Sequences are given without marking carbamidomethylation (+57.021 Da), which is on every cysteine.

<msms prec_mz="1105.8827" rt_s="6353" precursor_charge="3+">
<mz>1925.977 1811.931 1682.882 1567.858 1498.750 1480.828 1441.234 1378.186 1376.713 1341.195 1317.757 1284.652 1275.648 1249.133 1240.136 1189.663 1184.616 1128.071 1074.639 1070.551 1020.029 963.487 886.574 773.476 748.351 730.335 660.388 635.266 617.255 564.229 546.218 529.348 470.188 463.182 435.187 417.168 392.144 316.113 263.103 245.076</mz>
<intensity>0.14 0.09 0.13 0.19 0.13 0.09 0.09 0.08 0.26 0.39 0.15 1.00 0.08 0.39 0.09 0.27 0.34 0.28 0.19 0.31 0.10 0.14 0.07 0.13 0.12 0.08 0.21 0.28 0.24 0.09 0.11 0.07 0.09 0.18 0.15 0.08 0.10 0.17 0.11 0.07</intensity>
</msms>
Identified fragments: 245.076 = internal DE; 263.103 = internal FD; 316.113 = internal DEA; 392.144 = internal FDE; 435.187 = b(4)+; 463.182 = internal AFDE; 529.348 = y(4)+; 546.218 = b(5)-H2O+; 564.229 = b(5)+; 617.255 = b(6)-H2O+; 635.266 = b(6)+; 660.388 = y(5)+; 730.335 = b(7)-H2O+; 748.351 = b(7)+; 773.476 = y(6)+; 963.487 = y(16)++; 1020.029 = y(17)++; 1070.551 = y(18)++; 1074.639 = y(9)+; 1128.071 = y(19)++; 1184.616 = y(20)++; 1189.663 = y(10)+; 1240.136 = y(21)-H2O++; 1249.133 = y(21)++; 1275.648 = y(22)-H2O++; 1284.652 = y(22)++; 1317.757 = y(11)+; 1341.195 = y(23)++; 1376.713 = y(24)++; 1441.234 = y(25)++; 1480.828 = y(12)+; 1498.750 = y(26)++; 1567.858 = y(13)+; 1682.882 = y(14)+; 1811.931 = y(15)+; 1925.977 = y(16)+
ID: TAFDEAIAELDTLNEDSYKDSTLIMQLLR 0.99
Modified residues: none | Elemental formula: C144H231N35O52S | Calculated mass: 3314.6228 Da | Precursor error: +1.0 ppm | Intensity explained: 96% | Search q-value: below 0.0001 | From protein: 14-3-3 protein theta (Ywhaq, P68254) | Protein positions: 194-222 | Protein's organism: Mus musculus | Observed mass: 3314.626 Da

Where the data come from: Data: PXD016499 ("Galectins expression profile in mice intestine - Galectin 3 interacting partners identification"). Organism: Mus musculus. Conditions of this sample: strain: C57BL/6; material: jejunum enterocytes. The protease used was trypsin. Fragmentation type: HCD.